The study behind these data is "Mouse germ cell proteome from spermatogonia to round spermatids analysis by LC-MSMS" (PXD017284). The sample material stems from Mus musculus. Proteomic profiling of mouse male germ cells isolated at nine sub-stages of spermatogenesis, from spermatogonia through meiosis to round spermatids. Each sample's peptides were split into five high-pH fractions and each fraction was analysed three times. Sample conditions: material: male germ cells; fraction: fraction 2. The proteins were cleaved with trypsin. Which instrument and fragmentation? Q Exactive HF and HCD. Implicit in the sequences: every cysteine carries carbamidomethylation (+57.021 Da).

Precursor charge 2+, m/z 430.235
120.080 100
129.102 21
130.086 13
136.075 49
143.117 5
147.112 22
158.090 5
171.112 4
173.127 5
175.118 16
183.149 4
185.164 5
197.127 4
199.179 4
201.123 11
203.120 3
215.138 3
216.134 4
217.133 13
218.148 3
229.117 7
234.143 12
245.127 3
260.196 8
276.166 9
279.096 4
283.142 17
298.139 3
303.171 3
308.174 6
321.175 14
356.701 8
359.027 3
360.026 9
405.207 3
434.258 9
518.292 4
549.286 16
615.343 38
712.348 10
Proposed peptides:
1) FPPIETR (confidence 99%)
Theoretical neutral mass: 858.4600 Da
Backbone bonds with an ion: 6 of 6
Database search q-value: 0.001
Taxon: Mus musculus
Neutral mass: 858.455 Da
Residues the ladder does not order: none
Ion assignments: y1 +R at 175.118; y2 +T at 276.166; y3 +E at 405.207; y4 +I at 518.292; y5 +P at 615.343; y5++ at 308.174; y6++ +P at 356.701; b2 +FP at 245.127; y1-NH3 at 158.090; a2 at 217.133; imm F at 120.080